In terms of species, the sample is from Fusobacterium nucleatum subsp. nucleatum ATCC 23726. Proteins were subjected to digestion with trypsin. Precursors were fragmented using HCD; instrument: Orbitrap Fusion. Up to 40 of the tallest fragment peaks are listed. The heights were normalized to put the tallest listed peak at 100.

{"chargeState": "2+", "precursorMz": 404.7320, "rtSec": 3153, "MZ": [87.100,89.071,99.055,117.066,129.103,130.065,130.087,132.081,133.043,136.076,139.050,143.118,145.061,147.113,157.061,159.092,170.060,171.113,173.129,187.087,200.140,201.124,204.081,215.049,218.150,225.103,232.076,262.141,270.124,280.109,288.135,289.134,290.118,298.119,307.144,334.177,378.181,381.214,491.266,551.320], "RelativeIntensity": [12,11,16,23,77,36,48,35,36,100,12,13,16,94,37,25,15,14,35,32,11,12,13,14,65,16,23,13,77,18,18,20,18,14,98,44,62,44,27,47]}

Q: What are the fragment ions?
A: {"147.11": "y_1 +K", "218.15": "y_2 +A", "381.21": "y_3 +Y", "551.32": "y_5 +GL", "145.06": "b_2 +GS", "129.10": "y_1-H2O", "130.09": "y_1-NH3", "200.14": "y_2-H2O", "201.12": "y_2-NH3", "117.07": "a_2", "334.18": "int(GLY)", "136.08": "imm Y"}

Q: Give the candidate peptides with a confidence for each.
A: GSLGLYAK
Assignment confidence: 0.99